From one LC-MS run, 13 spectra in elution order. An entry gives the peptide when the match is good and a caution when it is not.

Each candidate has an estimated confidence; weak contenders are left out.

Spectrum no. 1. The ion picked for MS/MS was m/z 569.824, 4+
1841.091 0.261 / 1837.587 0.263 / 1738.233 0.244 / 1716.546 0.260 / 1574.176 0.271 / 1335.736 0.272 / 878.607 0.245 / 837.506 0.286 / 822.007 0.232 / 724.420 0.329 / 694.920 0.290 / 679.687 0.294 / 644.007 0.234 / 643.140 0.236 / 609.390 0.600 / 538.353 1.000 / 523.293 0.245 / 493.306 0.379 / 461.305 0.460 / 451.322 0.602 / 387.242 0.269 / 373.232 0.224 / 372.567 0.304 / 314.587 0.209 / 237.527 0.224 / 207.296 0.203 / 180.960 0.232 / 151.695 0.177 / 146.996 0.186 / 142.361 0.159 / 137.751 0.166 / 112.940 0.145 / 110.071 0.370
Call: [TMTpro]-TM[Oxidation]K[TMTpro]HTTDLDASK[TMTpro]
How sure: 95%
Explained intensity: 36%
Marked peaks: y1 451.32, y2 538.35, y3 609.39, y4 724.42, y5 837.51, b3 2+ 493.31, immonium H 110.07

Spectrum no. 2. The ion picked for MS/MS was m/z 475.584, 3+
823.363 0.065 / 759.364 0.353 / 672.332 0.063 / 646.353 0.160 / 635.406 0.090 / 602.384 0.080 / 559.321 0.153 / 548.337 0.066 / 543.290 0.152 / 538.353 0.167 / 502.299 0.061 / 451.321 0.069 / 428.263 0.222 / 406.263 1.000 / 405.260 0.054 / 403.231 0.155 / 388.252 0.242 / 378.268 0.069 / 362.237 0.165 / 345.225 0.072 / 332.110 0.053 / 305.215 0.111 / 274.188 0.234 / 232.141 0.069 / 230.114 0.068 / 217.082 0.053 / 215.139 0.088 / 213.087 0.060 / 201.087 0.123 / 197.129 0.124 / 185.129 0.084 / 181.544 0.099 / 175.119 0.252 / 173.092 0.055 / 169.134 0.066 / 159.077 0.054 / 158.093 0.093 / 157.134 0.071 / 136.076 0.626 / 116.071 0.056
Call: [TMTpro]-TPVSEDM[Oxidation]LGR
How sure: 99%
Explained intensity: 45%
Marked peaks: y1 175.12, y2 232.14, y3 345.23, y7 823.36, b1 406.26, b3 602.38, y1-NH3 158.09, y4-CH4SO 428.26, y5-CH4SO 543.29, y6-CH4SO 672.33, y7-CH4SO 759.36, a1 378.27, internal-SED 332.11, cleaved tag 305.22

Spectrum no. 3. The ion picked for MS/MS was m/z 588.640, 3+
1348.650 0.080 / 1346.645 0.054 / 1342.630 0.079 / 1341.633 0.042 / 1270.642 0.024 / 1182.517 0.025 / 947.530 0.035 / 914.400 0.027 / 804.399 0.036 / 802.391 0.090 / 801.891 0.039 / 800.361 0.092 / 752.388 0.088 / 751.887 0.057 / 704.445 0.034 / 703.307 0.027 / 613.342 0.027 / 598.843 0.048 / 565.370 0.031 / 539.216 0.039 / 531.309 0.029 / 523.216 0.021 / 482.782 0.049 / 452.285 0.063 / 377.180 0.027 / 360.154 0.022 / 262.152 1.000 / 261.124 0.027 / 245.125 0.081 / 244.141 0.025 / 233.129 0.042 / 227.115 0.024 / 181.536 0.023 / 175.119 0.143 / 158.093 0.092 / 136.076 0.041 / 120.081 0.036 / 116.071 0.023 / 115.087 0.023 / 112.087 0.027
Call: [TMTpro]-FLRENPYYDSR
How sure: 99%
Explained intensity: 78%
Marked peaks: y1 175.12, y2 262.15, y3 377.18, y5 703.31, y6 800.36, y7 914.40, b1 452.29, b2 565.37, b5 2+ 482.78, b6 2+ 531.31, b9 2+ 751.89, y1-NH3 158.09, y2-H2O 244.14, y2-NH3 245.13, y3-NH3 360.15, y4-NH3 523.22, y9-NH3 1182.52, b3-NH3 704.45, b5-NH3 947.53, internal-PY-CO 233.13, internal-PY 261.12, internal-PYYD 539.22, immonium R-NH3 112.09, immonium F 120.08, immonium Y 136.08, b9 2+ isotope 752.39

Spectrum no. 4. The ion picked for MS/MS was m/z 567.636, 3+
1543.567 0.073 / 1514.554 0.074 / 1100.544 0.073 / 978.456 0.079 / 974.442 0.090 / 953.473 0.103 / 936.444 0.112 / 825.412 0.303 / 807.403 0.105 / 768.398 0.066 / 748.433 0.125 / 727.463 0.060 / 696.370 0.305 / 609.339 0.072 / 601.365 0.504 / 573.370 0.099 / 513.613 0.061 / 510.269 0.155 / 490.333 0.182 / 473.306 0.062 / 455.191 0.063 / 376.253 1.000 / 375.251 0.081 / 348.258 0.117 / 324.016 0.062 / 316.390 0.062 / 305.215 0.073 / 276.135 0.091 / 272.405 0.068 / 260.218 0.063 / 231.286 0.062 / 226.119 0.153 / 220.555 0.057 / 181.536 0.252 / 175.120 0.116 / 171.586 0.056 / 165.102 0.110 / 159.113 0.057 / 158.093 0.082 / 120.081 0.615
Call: [TMTpro]-APQFQESVTSFR
How sure: 99%
Explained intensity: 72%
Marked peaks: y1 175.12, y4 510.27, y5 609.34, y6 696.37, y7 825.41, y8 953.47, y9 1100.54, b1 376.25, b2 473.31, b3 601.37, b4 748.43, y1-NH3 158.09, y7-H2O 807.40, y8-NH3 936.44, a1 348.26, a3 573.37, internal-PQ 226.12, internal-QF 276.14, immonium F 120.08, cleaved tag 305.22

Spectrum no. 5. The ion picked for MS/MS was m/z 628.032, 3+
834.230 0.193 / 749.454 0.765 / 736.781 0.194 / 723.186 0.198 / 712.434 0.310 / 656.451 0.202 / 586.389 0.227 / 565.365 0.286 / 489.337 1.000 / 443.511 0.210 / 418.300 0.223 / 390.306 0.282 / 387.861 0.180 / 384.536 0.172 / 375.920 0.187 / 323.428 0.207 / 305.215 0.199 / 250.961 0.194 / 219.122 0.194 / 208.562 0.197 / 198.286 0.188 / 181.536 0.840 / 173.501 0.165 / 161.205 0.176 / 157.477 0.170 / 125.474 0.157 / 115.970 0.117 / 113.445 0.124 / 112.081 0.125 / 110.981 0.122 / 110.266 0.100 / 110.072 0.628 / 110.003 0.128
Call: [TMTpro]-IAPYVAHNFNK[TMTpro]
How sure: 80%
Marked peaks: y2 565.37, y3 712.43, b1 418.30, b2 489.34, b3 586.39, b4 749.45, a1 390.31, immonium H 110.07, cleaved tag 305.22

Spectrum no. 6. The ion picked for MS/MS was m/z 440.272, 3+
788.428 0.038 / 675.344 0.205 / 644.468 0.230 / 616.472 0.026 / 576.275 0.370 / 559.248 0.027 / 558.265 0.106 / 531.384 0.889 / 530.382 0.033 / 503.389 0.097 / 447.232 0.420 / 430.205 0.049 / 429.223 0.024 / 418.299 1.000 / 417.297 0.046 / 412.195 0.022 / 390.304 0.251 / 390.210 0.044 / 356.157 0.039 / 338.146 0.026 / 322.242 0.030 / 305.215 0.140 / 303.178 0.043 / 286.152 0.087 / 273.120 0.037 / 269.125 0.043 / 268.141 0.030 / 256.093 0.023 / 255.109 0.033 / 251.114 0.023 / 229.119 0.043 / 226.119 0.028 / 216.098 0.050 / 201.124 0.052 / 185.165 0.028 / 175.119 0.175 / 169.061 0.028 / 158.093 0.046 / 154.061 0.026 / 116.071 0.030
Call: [TMTpro]-LLLLTNGDR
How sure: 55%
Marked peaks: y1 175.12, y6 675.34, y7 788.43, b1 418.30, b2 531.38, b3 644.47, y1-NH3 158.09, y2-NH3 273.12, a1 390.30, a2 503.39, a3 616.47, internal-TN 216.10, cleaved tag 305.22

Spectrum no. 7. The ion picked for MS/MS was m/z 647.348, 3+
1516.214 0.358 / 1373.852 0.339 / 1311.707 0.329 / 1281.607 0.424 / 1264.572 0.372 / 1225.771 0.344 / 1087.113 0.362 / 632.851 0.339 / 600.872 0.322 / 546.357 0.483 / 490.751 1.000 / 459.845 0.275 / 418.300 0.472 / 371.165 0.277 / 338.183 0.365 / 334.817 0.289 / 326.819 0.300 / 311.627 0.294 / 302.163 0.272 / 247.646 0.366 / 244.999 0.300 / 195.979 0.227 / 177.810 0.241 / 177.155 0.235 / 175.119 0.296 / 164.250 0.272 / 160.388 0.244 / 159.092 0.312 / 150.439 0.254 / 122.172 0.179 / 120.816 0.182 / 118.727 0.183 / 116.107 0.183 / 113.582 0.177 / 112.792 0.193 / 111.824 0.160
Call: [TMTpro]-LQIWDTAGQERYR
How sure: 65%
Not ruled out: [TMTpro]-LQLWDTAGQERYR 25%
Mass alone cannot separate the I and L versions.
Marked peaks (first sequence): y1 175.12, y2 338.18, y3 2+ 247.65, y8 2+ 490.75, y10 1281.61, b1 418.30, b2 546.36, y10-NH3 1264.57, immonium W 159.09

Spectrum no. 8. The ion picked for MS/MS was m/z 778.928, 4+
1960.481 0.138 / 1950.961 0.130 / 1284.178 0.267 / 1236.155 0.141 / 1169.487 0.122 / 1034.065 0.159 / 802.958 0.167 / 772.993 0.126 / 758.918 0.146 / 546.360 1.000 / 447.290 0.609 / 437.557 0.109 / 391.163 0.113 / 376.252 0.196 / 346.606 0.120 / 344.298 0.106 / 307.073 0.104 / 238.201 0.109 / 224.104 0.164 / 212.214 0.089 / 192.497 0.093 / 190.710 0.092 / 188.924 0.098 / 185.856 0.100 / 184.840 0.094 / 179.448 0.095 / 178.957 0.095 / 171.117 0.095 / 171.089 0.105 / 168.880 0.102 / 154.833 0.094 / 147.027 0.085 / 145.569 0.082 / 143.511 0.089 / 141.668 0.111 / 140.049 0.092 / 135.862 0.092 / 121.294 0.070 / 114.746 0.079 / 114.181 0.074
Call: [TMTpro]-AAVPSGASTGIYEALELRDGDK[TMTpro]QR
How sure: 60%
Marked peaks: y11 2+ 802.96, y15 2+ 1034.07, y21 2+ 1284.18, b1 376.25, b2 447.29, b3 546.36

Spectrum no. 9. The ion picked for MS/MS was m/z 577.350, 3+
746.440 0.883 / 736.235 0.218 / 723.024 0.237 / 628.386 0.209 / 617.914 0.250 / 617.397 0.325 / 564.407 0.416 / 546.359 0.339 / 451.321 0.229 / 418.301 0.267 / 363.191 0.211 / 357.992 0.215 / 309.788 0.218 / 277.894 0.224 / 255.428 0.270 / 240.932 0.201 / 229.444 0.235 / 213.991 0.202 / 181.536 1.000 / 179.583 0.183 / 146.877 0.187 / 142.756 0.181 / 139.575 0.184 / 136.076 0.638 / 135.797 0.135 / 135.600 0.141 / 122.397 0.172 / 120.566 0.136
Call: [TMTpro]-IQAEYVSALK[TMTpro]
How sure: 90%
Explained intensity: 38%
Marked peaks: y1 451.32, y2 564.41, b1 418.30, b2 546.36, b3 617.40, b4 746.44, immonium Y 136.08

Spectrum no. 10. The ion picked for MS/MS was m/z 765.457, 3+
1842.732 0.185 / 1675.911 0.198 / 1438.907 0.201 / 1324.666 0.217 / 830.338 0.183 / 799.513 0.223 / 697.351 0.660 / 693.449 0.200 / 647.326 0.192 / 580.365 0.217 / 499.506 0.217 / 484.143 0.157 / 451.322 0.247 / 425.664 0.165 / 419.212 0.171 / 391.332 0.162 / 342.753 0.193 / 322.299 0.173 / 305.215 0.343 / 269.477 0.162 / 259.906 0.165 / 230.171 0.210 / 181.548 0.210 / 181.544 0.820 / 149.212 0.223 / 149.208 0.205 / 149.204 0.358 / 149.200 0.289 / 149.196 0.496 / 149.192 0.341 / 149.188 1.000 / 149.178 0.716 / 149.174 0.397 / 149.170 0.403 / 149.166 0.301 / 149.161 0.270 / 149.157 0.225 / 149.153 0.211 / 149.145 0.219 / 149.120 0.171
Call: [TMTpro]-YNDPIYVK[TMTpro]LEK[TMTpro]
How sure: 90%
Explained intensity: 16%
Marked peaks: y1 451.32, y2 580.37, y3 693.45, y8 2+ 799.51, b3 697.35, cleaved tag 305.22

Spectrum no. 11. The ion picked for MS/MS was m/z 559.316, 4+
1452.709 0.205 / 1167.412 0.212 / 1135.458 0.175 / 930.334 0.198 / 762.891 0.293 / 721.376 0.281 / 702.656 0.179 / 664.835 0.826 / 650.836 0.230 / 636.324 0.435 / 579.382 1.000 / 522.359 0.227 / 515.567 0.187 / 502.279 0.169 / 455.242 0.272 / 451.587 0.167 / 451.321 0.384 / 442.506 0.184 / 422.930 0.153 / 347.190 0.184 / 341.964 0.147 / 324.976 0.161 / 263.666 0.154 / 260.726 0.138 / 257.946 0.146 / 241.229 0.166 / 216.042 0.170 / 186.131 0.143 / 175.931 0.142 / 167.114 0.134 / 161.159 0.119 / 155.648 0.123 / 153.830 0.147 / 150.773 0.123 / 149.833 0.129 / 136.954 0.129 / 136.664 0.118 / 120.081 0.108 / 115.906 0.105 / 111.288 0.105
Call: [TMTpro]-DREGFFTNGLTLGAK[TMTpro]
How sure: 95%
Explained intensity: 44%
Marked peaks: y1 451.32, y2 522.36, y3 579.38, b5 2+ 455.24, b8 2+ 636.32, b9 2+ 664.84, b10 2+ 721.38, b11-H2O 2+ 762.89, immonium F 120.08

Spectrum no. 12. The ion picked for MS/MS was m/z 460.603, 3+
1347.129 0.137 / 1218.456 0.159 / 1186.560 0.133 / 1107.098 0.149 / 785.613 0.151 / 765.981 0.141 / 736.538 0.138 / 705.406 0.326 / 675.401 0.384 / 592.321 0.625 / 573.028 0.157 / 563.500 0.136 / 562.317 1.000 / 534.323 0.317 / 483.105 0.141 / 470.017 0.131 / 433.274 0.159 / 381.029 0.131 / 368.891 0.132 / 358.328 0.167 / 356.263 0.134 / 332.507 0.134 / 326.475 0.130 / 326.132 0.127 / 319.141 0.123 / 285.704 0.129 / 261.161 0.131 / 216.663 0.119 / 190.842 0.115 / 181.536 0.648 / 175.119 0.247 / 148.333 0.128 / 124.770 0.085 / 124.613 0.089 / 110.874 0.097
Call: [TMTpro]-AGELIGNFVR
How sure: 85%
Explained intensity: 44%
Marked peaks: y1 175.12, y5 592.32, y6 705.41, b2 433.27, b3 562.32, b4 675.40, a3 534.32, internal-GNF 319.14

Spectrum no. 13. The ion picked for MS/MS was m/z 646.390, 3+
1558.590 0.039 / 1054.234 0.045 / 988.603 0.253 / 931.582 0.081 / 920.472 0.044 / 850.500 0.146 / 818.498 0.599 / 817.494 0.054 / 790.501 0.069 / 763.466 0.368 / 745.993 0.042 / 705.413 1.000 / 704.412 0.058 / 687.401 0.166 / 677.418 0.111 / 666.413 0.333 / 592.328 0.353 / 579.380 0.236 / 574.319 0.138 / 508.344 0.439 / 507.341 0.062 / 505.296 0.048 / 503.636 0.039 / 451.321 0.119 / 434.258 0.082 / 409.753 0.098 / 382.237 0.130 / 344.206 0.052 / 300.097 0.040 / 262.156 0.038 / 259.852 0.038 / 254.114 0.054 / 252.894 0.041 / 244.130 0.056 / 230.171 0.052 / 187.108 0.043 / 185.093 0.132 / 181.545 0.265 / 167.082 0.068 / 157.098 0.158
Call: [TMTpro]-EASLILGVSPSAGK[TMTpro]
How sure: 99%
Explained intensity: 83%
Marked peaks: y1 451.32, y2 508.34, y3 579.38, y4 666.41, y5 763.47, y5 2+ 382.24, y6 850.50, b1 434.26, b2 505.30, b3 592.33, b4 705.41, b5 818.50, b6 931.58, b7 988.60, b3-H2O 574.32, b4-H2O 687.40, a4 677.42, a5 790.50, internal-GV 157.10, internal-SP-H2O 167.08, internal-SP 185.09, internal-VS 187.11, internal-GVS 244.13

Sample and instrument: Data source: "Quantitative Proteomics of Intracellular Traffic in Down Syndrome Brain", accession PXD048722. The biological material was derived from Mus musculus. Sample conditions: strain: Ts65Dn x B6C3F1 offspring; material: cerebral cortex synaptic fraction; extract: Triton-insoluble synaptic fraction. For digestion, trypsin was used. Instrument = Orbitrap Fusion.